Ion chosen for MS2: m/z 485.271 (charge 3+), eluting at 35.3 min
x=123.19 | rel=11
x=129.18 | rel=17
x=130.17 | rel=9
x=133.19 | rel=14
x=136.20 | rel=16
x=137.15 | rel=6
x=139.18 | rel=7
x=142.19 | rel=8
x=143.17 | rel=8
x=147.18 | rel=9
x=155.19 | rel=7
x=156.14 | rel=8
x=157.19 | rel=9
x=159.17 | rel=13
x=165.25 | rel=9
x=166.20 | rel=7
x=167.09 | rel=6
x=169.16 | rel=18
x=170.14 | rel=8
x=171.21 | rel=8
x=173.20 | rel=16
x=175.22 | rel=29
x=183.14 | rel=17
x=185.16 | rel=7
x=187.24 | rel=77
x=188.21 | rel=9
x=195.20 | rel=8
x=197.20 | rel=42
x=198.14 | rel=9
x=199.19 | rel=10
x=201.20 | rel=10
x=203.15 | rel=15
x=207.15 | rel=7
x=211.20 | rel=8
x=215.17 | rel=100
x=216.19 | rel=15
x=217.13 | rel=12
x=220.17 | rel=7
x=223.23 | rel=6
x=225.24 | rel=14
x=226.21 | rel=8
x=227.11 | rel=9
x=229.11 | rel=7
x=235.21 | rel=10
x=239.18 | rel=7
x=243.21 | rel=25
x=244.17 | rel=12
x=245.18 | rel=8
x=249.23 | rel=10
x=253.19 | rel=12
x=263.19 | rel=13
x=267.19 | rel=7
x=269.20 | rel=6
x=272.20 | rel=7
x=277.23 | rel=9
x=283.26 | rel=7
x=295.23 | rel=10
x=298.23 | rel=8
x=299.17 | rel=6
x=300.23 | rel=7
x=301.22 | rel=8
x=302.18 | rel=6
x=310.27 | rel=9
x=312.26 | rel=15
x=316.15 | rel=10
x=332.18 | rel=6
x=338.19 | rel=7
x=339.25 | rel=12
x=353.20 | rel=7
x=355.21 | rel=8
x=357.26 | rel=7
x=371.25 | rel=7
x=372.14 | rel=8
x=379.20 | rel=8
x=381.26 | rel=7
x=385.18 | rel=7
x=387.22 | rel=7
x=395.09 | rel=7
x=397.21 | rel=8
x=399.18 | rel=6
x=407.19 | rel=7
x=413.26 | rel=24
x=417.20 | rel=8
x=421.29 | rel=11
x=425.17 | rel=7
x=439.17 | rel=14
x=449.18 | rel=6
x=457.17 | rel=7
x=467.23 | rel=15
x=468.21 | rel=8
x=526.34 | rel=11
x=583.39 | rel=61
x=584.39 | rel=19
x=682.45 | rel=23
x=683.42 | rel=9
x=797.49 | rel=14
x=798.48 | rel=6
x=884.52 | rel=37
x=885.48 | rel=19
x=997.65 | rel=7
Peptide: EILTLSDVGLTHR [very high, 99%]
Elemental formula: C63H108N18O21; Monoisotopic mass: 1452.7936 Da; Cleavages seen: 10 of 12; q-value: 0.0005; Source protein: FAS-associated factor 2 (LOC412414, A0A7M7GTX4); Taxon: Apis mellifera
Explained peaks:
175.22: y1
207.15: y3^2+
215.17: a2
243.21: b2
295.23: y2-17
312.26: y2
413.26: y3
526.34: y4
583.39: y5
584.39: y5 iso1
682.45: y6
683.42: y6 iso1
797.49: y7
798.48: y7 iso1
884.52: y8
885.48: y8 iso1
997.65: y9

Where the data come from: Source organism: Apis mellifera. Sample conditions: material: hemocytes; extract: cell-surface tryptic shaving peptides. Protease: trypsin. Fragmentation by HCD; spectra measured on Orbitrap Exploris 240. Fragment masses are of low resolution, good to about 0.5 m/z.